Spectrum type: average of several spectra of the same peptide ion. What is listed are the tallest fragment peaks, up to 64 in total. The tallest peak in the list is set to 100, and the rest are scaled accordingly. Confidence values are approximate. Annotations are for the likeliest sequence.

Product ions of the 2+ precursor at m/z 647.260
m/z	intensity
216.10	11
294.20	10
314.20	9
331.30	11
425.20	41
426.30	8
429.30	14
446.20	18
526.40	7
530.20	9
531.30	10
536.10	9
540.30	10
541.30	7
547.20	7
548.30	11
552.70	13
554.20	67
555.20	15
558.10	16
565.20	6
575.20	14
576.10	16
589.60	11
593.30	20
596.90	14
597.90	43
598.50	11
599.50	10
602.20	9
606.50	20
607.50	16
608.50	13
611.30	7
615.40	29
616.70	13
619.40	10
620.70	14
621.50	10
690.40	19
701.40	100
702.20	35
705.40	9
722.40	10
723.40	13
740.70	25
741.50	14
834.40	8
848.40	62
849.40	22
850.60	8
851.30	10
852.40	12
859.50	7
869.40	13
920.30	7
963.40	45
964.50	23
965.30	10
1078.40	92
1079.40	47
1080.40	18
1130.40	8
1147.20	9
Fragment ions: 216.10 (b(2)), 294.20 (y(2)), 314.20 (b(3)-NH3), 331.30 (b(3)), 425.20 (y(3)), 426.30 (y(3) isotope), 429.30 (b(4)-NH3), 446.20 (b(4)), 554.20 (y(4)), 555.20 (y(4) isotope), 565.20 (a(5)), 575.20 (b(5)-H2O), 593.30 (b(5)), 596.90 (y(9)^2+), 701.40 (y(5)), 722.40 (b(6)-H2O), 848.40 (y(6)), 849.40 (y(6) isotope), 851.30 (b(7)-H2O), 852.40 (b(7)-NH3), 869.40 (b(7)), 963.40 (y(7)), 964.50 (y(7) isotope), 1078.40 (y(8)), 1079.40 (y(8) isotope), 1130.40 (b(9)-NH3)
Best hit: TNDDFFEMM(ox)K - good, 90%; or TNDDFFEM(ox)MK - speculative, 10%
Chemical formula: C55H80N12O20S2; Calculated mass: 1292.5053 Da; From protein: Transcription termination factor Rho (rho, P0AG30); Location: 408-417; Protein's organism: Escherichia coli; Order not shown by the fragments: M9-K10

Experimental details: The biological material was derived from Escherichia coli. Fragmentation type: CID. MS2 resolution: low (0.5 m/z tolerance).